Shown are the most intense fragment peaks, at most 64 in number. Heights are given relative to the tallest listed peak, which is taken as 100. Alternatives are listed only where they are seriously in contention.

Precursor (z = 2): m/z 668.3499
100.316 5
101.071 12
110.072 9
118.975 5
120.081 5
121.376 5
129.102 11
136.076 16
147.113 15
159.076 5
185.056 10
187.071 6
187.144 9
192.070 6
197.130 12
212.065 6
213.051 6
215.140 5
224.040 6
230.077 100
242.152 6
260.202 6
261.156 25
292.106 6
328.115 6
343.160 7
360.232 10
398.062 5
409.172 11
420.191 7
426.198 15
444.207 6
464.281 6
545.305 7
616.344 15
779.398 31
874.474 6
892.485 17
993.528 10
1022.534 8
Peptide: DNLTLYANAVNK (prob. 0.99)
Formula: C58H94N16O20 | Explained intensity: 68% | Bond coverage: 8 of 11 | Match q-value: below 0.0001 | Neutral mass: 1334.685 Da
Fragment assignments: 129.102 [y_1-H2O+]; 136.076 [Y immonium]; 147.113 [y_1+]; 187.144 [int LT-CO]; 197.130 [int LT-H2O]; 212.065 [b_2-H2O+]; 213.051 [b_2-NH3+]; 215.140 [int LT]; 230.077 [b_2+]; 261.156 [y_2+]; 343.160 [b_3+]; 426.198 [b_4-H2O+]; 444.207 [b_4+]; 545.305 [y_5+]; 616.344 [y_6+]; 779.398 [y_7+]; 892.485 [y_8+]; 993.528 [y_9+]

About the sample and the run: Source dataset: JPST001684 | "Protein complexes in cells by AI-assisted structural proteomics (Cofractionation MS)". This one is from Bacillus subtilis subsp. subtilis str. 168. Sample conditions: strain: 168. The proteins had been digested by trypsin. Which instrument? Q Exactive.